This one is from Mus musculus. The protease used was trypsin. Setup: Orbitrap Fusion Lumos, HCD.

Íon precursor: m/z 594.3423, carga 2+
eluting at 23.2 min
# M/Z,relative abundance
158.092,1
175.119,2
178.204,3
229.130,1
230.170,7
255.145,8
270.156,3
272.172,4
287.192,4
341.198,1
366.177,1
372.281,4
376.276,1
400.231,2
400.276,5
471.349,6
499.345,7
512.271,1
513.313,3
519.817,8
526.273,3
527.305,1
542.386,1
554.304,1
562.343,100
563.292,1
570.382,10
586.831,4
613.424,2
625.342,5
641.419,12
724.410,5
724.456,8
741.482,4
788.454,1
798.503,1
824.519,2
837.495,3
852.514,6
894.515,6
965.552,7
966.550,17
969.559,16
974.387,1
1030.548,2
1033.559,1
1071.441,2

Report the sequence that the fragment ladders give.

The 2+ precursor ion, m/z 594.3423, has neutral mass 1186.670 Da.

y ladder as read from the C-terminus, with water plus a proton (19.018) as the base:
y1 175.119: +156.101 = R
y2 272.172: +97.053 = P
y3 400.231: +128.059 = Q
From the last y ion to the intact peptide (MH+): 787.45 = residues not identified by this step

The b ladder begins at 1.007 (a proton) and is read from the N-terminus:
b1 287.192: +286.185 = G with the terminal +229.16
b2 400.276: +113.084 = L/I
b3 499.345: +99.069 = V
b4 570.382: +71.037 = A
b5 641.419: +71.037 = A
b6 788.454: +147.035 = M(+15.99)
Final b -> MH+ less water: 381.21 = residues not identified by this step

For the matched peptide, [+229.1629]-GLVAAM[+15.9949]QPR, the calculated mass is 1186.670 Da. Note that the steps do not separate L from I.

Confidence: 99%
Ion assignments: 158.092 = y1-NH3, 175.119 = y1, 230.170 = intact tag, 255.145 = y2-NH3, 272.172 = y2, 287.192 = b1, 372.281 = a2, 400.231 = y3, 400.276 = b2, 471.349 = a3, 499.345 = b3, 542.386 = a4, 554.304 = y5-CH4SO, 562.343 = prec-CH4SO^2, 570.382 = b4, 613.424 = a5, 625.342 = y6-CH4SO, 641.419 = b5, 724.410 = y7-CH4SO, 724.456 = b6-CH4SO, 788.454 = b6, 837.495 = y8-CH4SO, 852.514 = b7-CH4SO